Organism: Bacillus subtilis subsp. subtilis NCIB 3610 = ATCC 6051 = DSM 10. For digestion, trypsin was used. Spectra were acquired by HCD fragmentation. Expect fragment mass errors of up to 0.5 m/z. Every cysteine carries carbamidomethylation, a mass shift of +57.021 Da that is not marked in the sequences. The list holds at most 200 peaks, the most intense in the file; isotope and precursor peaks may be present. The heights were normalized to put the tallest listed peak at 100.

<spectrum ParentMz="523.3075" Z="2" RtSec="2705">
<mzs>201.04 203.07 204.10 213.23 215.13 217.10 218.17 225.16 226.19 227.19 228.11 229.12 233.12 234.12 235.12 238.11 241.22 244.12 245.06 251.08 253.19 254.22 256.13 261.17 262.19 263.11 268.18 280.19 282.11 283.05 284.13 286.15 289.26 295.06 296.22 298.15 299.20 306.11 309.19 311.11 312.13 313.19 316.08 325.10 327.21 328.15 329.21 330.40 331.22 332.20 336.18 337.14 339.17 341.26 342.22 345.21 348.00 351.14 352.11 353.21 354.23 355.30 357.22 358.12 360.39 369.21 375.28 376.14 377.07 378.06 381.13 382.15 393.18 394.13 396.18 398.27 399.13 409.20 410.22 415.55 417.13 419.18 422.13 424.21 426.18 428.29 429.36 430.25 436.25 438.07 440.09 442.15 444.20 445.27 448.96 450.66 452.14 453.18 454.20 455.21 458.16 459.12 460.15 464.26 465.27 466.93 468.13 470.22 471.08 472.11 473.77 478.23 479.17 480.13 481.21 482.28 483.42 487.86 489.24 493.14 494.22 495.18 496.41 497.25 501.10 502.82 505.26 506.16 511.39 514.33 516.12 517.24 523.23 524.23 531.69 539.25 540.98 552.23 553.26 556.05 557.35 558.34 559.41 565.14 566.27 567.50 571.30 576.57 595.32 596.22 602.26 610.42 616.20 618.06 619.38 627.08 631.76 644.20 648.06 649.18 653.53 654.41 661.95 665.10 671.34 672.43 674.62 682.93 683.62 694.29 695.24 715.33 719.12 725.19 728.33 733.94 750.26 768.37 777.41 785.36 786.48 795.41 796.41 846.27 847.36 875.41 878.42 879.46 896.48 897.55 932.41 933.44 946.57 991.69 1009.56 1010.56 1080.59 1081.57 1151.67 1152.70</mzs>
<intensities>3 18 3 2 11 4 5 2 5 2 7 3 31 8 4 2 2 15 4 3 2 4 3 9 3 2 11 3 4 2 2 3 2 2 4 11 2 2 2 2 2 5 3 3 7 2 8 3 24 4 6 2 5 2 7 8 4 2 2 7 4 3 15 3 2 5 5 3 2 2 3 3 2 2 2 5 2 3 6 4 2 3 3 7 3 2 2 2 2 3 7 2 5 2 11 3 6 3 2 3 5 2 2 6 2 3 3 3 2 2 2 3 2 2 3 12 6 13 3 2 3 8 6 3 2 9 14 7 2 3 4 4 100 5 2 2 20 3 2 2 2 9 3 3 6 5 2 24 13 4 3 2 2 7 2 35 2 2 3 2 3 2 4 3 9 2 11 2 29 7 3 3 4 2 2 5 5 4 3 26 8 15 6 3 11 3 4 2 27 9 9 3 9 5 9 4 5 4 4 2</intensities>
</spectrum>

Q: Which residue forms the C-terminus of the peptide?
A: K = lysine.

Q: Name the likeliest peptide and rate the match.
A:
- LFNINLPSK (prob. 99%)

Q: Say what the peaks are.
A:
  233.12 a2
  261.17 b2
  331.22 y3
  357.22 b3-H2O
  375.28 b3
  426.18 y4-H2O
  444.20 y4
  445.27 y4 isotope
  470.22 b4-H2O
  514.33 parent-H2O++
  558.34 y5
  559.41 y5 isotope
  602.26 b5
  671.34 y6
  672.43 y6 isotope
  715.33 b6
  785.36 y7
  786.48 y7 isotope
  932.41 y8
  933.44 y8 isotope